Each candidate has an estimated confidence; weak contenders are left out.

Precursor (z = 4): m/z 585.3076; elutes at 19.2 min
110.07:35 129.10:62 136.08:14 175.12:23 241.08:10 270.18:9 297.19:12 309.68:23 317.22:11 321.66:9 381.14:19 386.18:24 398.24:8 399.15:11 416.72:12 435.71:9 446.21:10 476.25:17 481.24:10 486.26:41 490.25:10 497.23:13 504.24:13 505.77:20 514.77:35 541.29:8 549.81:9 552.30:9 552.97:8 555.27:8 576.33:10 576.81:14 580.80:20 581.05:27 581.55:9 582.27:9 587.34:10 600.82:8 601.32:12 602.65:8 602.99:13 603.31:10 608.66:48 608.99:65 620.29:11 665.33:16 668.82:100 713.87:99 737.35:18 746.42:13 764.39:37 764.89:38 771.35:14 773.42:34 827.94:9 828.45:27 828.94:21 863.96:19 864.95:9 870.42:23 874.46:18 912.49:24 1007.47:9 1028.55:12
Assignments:
175.12: y1 +R
600.82: y9(2+)
665.33: y10(2+) +E
713.87: y11(2+) +P
476.25: y11(3+)
764.39: y12(2+) +T
828.45: y13(2+) +K
863.96: y14(2+) +A
608.66: y15(3+) +P
912.49: b9
241.08: b2-NH3
399.15: b4-NH3
497.23: b5-H2O
580.80: prec-H2O(4+)
581.05: prec-NH3(4+)
297.19: PAK internal
601.32: y9(2+) isotope
608.99: y15(3+) isotope
764.89: y12(2+) isotope
Rank 1: QEASVPAKTPEELQQEELRR, 90%
Modifications: none
Chemical formula: C98H164N30O36
Error: +3.8 ppm
Explained intensity: 40%
Taxon: Akkermansia muciniphila
Precursor neutral mass: 2337.201 Da

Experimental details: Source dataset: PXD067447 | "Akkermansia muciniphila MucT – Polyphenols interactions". The material is from Akkermansia muciniphila ATCC BAA-835. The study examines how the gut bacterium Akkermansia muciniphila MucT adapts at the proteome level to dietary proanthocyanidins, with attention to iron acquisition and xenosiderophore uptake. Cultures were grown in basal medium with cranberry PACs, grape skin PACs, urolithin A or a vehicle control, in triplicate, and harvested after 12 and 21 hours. Experimental condition: strain: MucT (ATCC BAA-835); material: cells; medium: basal medium; treatment: vehicle control; time: 12 h. Enzyme: trypsin. Spectra from Orbitrap Exploris 480, fragmentation method HCD.